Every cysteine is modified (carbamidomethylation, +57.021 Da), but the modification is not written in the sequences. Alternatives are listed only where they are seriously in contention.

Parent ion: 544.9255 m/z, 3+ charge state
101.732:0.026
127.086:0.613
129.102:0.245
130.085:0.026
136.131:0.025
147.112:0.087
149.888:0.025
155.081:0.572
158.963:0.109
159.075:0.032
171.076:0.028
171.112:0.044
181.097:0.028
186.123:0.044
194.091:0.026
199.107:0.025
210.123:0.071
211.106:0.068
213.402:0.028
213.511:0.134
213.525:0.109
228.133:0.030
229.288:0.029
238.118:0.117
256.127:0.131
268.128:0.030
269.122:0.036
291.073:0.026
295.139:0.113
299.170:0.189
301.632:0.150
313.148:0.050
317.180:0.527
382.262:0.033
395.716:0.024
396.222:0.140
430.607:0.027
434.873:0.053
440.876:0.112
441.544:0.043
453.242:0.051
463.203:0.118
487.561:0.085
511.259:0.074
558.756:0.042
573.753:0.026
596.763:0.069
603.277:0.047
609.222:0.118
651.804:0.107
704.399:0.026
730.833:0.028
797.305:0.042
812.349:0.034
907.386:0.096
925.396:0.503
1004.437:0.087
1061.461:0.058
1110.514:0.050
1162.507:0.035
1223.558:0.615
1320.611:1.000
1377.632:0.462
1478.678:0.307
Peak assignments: 1320.611 y13, 1223.558 y12, 127.086 a2, 155.081 b2, 317.180 y3, 925.396 y9, 1377.632 y14, 1478.678 y15, 129.102 y1-H2O, 299.170 y3-H2O, 396.222 int PP[Oxidation]GK, 256.127 b3, 463.203 y9 2+, 609.222 int P[Oxidation]GEDGH, 238.118 b3-H2O, 295.139 b4-H2O, 651.804 y13-H2O 2+, 907.386 y9-H2O, 147.112 y1, 511.259 y5, 211.106 int PP[Oxidation], 313.148 b4, 1110.514 y11, 603.277 y12-H2O 2+, 171.112 int PT-CO, 186.123 y2-H2O, 812.349 y8, 159.075 int TG, 228.133 a3, 268.128 int GPP[Oxidation], 171.076 int P[Oxidation]G, 181.097 int PT-H2O, 730.833 y15-H2O 2+, 130.085 y1-NH3, 199.107 int PT
Best hit: GPTGPP[Oxidation]GKP[Oxidation]GEDGHP[Oxidation]GK, favoured, 75%
Precursor neutral mass: 1631.755 Da

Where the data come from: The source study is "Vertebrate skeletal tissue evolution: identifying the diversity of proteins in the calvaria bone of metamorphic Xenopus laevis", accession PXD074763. The sample was taken from Xenopus laevis. Sample conditions: material: calvaria bone (frontoparietal); time: stage NF60 (metamorphic tadpole). Proteolytic enzyme: trypsin. The spectra were recorded on Q Exactive HF-X. The peak lists were processed by MaxQuant, which moves fragments of known charge to their 1+ m/z.